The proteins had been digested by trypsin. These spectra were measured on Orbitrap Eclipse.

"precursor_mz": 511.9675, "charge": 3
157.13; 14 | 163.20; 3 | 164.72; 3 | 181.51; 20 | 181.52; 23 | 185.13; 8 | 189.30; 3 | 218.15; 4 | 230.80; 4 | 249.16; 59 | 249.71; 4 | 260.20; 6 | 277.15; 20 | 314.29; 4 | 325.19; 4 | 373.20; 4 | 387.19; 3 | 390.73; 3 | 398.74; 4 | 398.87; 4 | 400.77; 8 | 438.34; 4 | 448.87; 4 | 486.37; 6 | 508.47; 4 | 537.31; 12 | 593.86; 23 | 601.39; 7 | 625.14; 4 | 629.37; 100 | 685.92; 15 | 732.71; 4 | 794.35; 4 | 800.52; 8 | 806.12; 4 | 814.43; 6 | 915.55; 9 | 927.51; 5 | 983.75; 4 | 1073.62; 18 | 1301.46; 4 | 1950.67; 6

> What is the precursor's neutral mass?
Multiplying (m/z − 1.00728) by 3 gives a neutral mass of 1532.881 Da.

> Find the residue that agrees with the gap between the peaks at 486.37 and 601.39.
Gap of 115.02 observed, consistent with residue mass 115.03 for aspartate (D).

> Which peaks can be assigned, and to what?
y2 = 260.20, y4 = 486.37, y5 = 601.39, y7 = 800.52, y7(2+) = 400.77, y8 = 915.55, y10 = 1073.62, y10(2+) = 537.31, y11(2+) = 593.86, y12(2+) = 629.37, y13(2+) = 685.92, b2 = 277.15, a2 = 249.16, LA-28 internal = 157.13, LA internal = 185.13, LSAD internal = 387.19

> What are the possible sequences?
- YLALSADAKDLLLK (very high)

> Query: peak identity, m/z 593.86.
The peak at m/z 593.86 is assigned to y11(2+), which represents the last 11 residues (LSADAKDLLLK), charge 2+.